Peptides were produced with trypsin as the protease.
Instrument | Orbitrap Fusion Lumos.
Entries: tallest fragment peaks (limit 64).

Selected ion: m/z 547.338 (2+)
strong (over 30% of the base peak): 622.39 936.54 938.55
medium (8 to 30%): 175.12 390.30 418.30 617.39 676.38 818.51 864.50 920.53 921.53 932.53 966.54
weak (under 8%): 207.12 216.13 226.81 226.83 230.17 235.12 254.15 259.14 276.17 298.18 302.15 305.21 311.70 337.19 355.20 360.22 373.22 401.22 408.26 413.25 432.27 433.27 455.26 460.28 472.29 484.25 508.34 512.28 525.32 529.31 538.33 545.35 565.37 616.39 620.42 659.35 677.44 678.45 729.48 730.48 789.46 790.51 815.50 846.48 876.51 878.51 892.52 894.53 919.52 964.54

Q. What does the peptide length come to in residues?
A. 7 residues long.

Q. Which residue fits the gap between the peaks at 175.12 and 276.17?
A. Spacing 101.05 -> threonine (T), residue mass 101.05.

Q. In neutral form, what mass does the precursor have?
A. Subtract 1.00728 from the m/z and multiply the result by 2: 1092.661 Da.

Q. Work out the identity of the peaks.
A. 175.12 y1 | 276.17 y2 | 472.29 y4 | 529.31 y5 | 676.38 y6 | 418.30 b1 | 565.37 b2 | 622.39 b3 | 818.51 b5 | 259.14 y2-NH3 | 455.26 y4-NH3 | 512.28 y5-NH3 | 659.35 y6-NH3 | 390.30 a1 | 790.51 a5 | 538.33 precursor-H2O++ | 254.15 int GPV | 298.18 int PVT | 302.15 int FGP | 355.20 int GPVT | 401.22 int FGPV | 305.21 cleaved tag

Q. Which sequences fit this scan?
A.
  (+304.21)-IFGPVTR | 98%
Apparently also in the isolation window: (+304.21)-GAIALPHGLGK(+304.21), 3+, precursor 548.01. Ions: 433.27 b2 | 508.34 y2 | 617.39 b4 | 678.45 y4 | 730.48 b5 | 815.50 y5